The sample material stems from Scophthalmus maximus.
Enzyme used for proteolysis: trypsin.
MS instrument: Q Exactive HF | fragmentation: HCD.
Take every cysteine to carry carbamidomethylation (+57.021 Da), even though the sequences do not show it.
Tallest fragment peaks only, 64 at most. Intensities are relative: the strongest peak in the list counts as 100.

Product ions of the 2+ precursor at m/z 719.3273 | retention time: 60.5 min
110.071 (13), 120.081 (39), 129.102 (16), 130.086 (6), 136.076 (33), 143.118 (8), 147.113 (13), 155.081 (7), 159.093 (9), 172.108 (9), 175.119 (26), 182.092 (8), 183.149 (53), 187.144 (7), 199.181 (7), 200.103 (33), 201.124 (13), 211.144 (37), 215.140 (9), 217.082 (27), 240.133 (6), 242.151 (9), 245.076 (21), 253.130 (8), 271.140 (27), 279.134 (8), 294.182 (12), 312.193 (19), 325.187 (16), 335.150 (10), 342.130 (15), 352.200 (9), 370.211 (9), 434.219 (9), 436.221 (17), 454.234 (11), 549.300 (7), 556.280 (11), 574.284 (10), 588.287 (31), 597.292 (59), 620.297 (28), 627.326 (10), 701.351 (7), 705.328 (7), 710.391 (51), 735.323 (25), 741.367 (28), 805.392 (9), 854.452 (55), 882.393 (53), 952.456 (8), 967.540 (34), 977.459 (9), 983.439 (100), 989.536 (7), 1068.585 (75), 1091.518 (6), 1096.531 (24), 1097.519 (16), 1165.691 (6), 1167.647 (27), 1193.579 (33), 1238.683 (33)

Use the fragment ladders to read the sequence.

The neutral mass is 1436.640 Da for the 2+ precursor at m/z 719.3273.

Take water plus a proton (19.018) as the start and read the y series from the C-terminus:
y1 175.119: +156.101 = R
y2 335.150: +160.031 = C(+57.02)
y3 434.219: +99.069 = V
y4 620.297: +186.078 = W
y5 735.323: +115.026 = D
y6 882.393: +147.070 = F
y7 983.439: +101.046 = T
y8 1096.531: +113.092 = L/I
y9 1193.579: +97.048 = P
Last y ion to MH+: 244.07 = a gap consistent with D + E, or M(+15.99) + P

b-ion series, N-terminus onward, starting at 1.007 (a proton):
b2 245.076: +244.069 = a gap consistent with D + E, or M(+15.99) + P
b3 342.130: +97.054 = P

Reading, N- to C-terminus: [244.069]PLTFDWVCR (unresolved stretches are given as masses). Mass does not tell L from I, so L stands for either.

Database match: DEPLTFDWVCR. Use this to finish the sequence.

244.069 Da is DE, whose residues add up to 244.070.
The whole peptide comes to 1436.639 Da, against 1436.640 measured.

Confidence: 0.99
Peak assignments: 120.08 (immonium F) | 159.09 (immonium W) | 175.12 (y1) | 217.08 (a2) | 245.08 (b2) | 294.18 (internal PLT-H2O) | 312.19 (internal PLT) | 335.15 (y2) | 342.13 (b3) | 434.22 (y3) | 574.28 (internal PLTFD) | 588.29 (y9-H2O^2) | 597.29 (y9^2) | 620.30 (y4) | 735.32 (y5) | 882.39 (y6) | 983.44 (y7) | 1096.53 (y8) | 1193.58 (y9)
Likely also present: QAAVTILNAYFAR (2+), giving 200.10 (b2) | 271.14 (b3) | 370.21 (b4) | 627.33 (y5) | 741.37 (y6) | 854.45 (y7) | 967.54 (y8) | 1068.59 (y9) | 1167.65 (y10) | 1238.68 (y11)